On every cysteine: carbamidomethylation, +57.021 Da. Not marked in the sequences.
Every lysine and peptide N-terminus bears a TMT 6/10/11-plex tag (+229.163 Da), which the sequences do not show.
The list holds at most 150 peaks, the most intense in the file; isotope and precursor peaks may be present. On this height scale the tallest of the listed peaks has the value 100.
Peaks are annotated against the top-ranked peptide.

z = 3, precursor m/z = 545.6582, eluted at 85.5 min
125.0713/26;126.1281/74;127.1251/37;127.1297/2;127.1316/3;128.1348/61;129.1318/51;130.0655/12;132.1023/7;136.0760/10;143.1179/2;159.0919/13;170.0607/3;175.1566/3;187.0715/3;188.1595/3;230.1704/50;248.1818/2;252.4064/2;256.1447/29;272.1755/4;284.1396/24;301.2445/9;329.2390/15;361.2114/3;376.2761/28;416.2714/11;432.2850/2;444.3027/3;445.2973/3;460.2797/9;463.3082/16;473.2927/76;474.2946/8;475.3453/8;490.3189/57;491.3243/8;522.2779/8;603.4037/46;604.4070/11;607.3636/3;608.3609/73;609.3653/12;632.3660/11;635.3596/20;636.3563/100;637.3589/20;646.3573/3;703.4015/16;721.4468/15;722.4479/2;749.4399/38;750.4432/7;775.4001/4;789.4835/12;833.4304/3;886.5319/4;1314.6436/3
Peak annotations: y1 +K = 376.2761; y2 +N = 490.3189; y3 +I = 603.4037; y4 +W = 789.4835; y5 +P = 886.5319; b1 +V = 329.2390; b2 +S = 416.2714; b3 +G = 473.2927; b4 +Y = 636.3563; b5 +I = 749.4399; a1 = 301.2445; a3 = 445.2973; a4 = 608.3609; a5 = 721.4468; internal PW-CO = 256.1447; internal PW = 284.1396; imm(Y) = 136.0760; imm(W) = 159.0919; cleaved tag = 230.1704; tag reporter = 126.1281; tag reporter = 127.1251; tag reporter = 127.1297; tag reporter = 127.1316; tag reporter = 128.1348; tag reporter = 129.1318; b3 isotope = 474.2946; y2 isotope = 491.3243; y3 isotope = 604.4070; a4 isotope = 609.3653; b4 isotope = 637.3589; a5 isotope = 722.4479; b5 isotope = 750.4432
Match: VSGYIPWINK (prob. 99%)
PTMs: only the fixed ones
Monoisotopic mass: 1633.9598 Da
Share of listed intensity explained: 84%
Backbone bonds with an ion: 9 of 9
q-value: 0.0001
Precursor neutral mass: 1633.953 Da

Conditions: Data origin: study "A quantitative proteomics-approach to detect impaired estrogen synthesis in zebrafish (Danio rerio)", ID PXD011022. The sample under study is from Danio rerio. Conditions of this sample: material: liver; time: 21 days exposure. Enzymatic digestion was performed using trypsin. Source instrument: Q Exactive.